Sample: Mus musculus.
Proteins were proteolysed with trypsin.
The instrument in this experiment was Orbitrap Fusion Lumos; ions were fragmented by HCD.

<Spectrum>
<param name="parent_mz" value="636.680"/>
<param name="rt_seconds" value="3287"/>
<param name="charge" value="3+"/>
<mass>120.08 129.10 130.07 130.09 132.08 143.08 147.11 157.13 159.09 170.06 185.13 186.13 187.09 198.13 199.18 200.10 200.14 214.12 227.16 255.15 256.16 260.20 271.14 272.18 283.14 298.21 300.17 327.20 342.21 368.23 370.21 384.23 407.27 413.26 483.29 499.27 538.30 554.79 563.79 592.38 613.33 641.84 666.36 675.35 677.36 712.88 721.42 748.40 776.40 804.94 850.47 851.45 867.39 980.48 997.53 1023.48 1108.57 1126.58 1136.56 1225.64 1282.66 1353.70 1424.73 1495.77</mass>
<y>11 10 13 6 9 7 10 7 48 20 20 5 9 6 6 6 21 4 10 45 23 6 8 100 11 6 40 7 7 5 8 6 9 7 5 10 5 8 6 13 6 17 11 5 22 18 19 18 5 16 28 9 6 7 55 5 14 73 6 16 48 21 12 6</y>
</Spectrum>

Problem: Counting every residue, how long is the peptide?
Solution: The peptide has 16 residues.

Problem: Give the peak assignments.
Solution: y1 (147.11), y2 (260.20), y3 (407.27), y4 (592.38), y5 (721.42), y6 (850.47), y7 (997.53), y7²⁺ (499.27), y8 (1126.58), y8²⁺ (563.79), y9 (1225.64), y9²⁺ (613.33), y10 (1282.66), y10²⁺ (641.84), y11 (1353.70), y11²⁺ (677.36), y12 (1424.73), y12²⁺ (712.88), y13 (1495.77), y13²⁺ (748.40), y14²⁺ (804.94), b2 (300.17), b3 (413.26), y1-H2O (129.10), y1-NH3 (130.09), y8-H2O (1108.57), y8-H2O²⁺ (554.79), a2 (272.18), internal AA (143.08), internal LA-CO (157.13), internal LA (185.13), internal AAG (200.10), internal AAA (214.12), internal LAA (256.16), internal AAAG (271.14), internal LLA (298.21), internal LAAA (327.20), immonium F (120.08), immonium W (159.09)

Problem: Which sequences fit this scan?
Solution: WLLAAAGVEFEEK[+57.0215]FLK
Probability: 90%
Next best: none

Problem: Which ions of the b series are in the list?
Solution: b2 and b3.

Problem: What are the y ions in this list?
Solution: y1, y2, y3, y4, y5, y6, y7, y8, y9, y10, y11, y12, y13 and y14.